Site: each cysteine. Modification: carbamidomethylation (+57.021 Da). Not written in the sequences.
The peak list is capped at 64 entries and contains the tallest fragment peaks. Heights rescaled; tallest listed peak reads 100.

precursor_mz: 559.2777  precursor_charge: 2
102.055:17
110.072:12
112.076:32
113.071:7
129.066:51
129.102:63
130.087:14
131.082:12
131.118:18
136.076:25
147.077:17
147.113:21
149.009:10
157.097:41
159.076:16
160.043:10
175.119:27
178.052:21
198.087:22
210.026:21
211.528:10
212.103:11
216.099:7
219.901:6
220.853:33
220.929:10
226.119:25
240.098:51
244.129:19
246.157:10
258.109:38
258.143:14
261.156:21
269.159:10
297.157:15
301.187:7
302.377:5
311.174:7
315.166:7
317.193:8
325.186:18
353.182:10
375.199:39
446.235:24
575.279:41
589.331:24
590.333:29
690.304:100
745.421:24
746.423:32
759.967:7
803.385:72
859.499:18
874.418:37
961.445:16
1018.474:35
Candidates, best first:
1) VGSALDEEAAR (0.99)
PTMs: none; Elemental formula: C45H76N14O19; Calculated mass: 1116.5411 Da; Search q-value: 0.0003
Explained peaks:
| m/z | ion |
|---|---|
| 102.055 | imm E |
| 129.102 | a2 |
| 131.082 | int(SA-CO) |
| 157.097 | b2 |
| 159.076 | int(SA) |
| 175.119 | y1 |
| 198.087 | int(GSA-H2O) |
| 216.099 | int(GSA) |
| 226.119 | b3-H2O |
| 244.129 | b3 |
| 246.157 | y2 |
| 297.157 | b4-H2O |
| 315.166 | b4 |
| 317.193 | y3 |
| 446.235 | y4 |
| 575.279 | y5 |
| 690.304 | y6 |
| 803.385 | y7 |
| 874.418 | y8 |
| 961.445 | y9 |
| 1018.474 | y10 |

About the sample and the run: The digest was prepared with trypsin. Data were collected on Orbitrap Fusion. Processing: isotope clusters collapsed and converted to charge 1; other peaks left as measured.